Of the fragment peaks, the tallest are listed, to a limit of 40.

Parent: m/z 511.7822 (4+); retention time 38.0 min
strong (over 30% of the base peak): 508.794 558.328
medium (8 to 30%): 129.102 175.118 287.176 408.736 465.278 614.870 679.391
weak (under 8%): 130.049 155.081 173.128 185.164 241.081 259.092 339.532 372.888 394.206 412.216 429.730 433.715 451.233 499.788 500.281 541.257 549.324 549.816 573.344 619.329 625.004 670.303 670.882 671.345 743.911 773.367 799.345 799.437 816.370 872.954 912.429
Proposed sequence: (carb)-KKEEEELVSLKDRIER (secure)
PTMs: carbamylation on the N-terminus
Theoretical neutral mass: 2043.0960 Da
Bond coverage: 11 of 15
Neutral mass: 2043.100 Da
Order not fixed by the main ion series: K11-D12, R13-E15
Ions assigned: y1 = 175.12, internal EE-H2O = 241.08, internal EE = 259.09, y4^2+ = 287.18, y8^3+ = 339.53, y6^2+ = 408.74, b3-NH3 = 412.22, y7^2+ = 465.28, y8-H2O^2+ = 499.79, y8-NH3^2+ = 500.28, y8^2+ = 508.79, b4-NH3 = 541.26, y9-H2O^2+ = 549.32, y9-NH3^2+ = 549.82, y9^2+ = 558.33, y4 = 573.34, y10^2+ = 614.87, y15^3+ = 625.00, b5-NH3 = 670.30, y11-NH3^2+ = 670.88, y5-NH3 = 671.35, y11^2+ = 679.39, y12^2+ = 743.91, b6-NH3 = 799.35, y6-NH3 = 799.44, b6 = 816.37, y14^2+ = 872.95, b7-NH3 = 912.43

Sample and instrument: The material is from Homo sapiens. Recorded for this sample: clinical group: histologically normal; time: fetal; material: heart; extract: basic reversed-phase peptide fractionation; method: basic reversed-phase fractionation, LTQ Orbitrap Elite; fraction: 12. The sample was digested using trypsin. Fragmentation was carried out by HCD.